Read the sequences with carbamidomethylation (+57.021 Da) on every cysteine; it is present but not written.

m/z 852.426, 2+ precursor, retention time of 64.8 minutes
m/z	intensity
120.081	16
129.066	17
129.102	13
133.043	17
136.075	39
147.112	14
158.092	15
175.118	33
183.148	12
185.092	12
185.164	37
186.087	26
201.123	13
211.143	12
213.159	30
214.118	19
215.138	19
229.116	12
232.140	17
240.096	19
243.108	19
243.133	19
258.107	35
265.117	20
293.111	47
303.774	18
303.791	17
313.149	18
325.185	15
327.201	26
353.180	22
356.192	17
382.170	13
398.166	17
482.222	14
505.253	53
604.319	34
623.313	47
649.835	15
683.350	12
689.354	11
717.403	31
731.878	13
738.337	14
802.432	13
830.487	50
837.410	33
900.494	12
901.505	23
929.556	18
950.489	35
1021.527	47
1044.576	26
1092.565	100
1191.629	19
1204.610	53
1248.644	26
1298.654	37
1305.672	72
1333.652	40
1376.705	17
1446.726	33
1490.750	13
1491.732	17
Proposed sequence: EQLECDVLLVCIGR 0.99
Theoretical neutral mass: 1702.8382 Da
Matched intensity: 31%
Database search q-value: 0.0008
What each peak is:
120.081	16	?
129.066	17	?
129.102	13	?
133.043	17	immonium C(cam)
136.075	39	?
147.112	14	?
158.092	15	y1-NH3
175.118	33	y1
183.148	12	?
185.092	12	?
185.164	37	?
186.087	26	?
201.123	13	?
211.143	12	?
213.159	30	?
214.118	19	?
215.138	19	?
229.116	12	?
232.140	17	y2
240.096	19	b2-H2O
243.108	19	?
243.133	19	?
258.107	35	b2
265.117	20	?
293.111	47	?
303.774	18	?
303.791	17	?
313.149	18	?
325.185	15	?
327.201	26	?
353.180	22	b3-H2O
356.192	17	?
382.170	13	?
398.166	17	?
482.222	14	b4-H2O
505.253	53	y4
604.319	34	y5
623.313	47	?
649.835	15	?
683.350	12	?
689.354	11	?
717.403	31	y6
731.878	13	?
738.337	14	?
802.432	13	?
830.487	50	y7
837.410	33	?
900.494	12	?
901.505	23	?
929.556	18	y8
950.489	35	?
1021.527	47	?
1044.576	26	y9
1092.565	100	?
1191.629	19	?
1204.610	53	y10
1248.644	26	?
1298.654	37	?
1305.672	72	?
1333.652	40	y11
1376.705	17	?
1446.726	33	y12
1490.750	13	?
1491.732	17	?

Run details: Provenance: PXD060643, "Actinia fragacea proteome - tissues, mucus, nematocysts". The specimen is from Actinia fragacea. Experimental condition: extract: SDT buffer protein extract, trypsin digest. Digest: trypsin. Fragmentation was carried out by HCD, with Q Exactive HF as the instrument.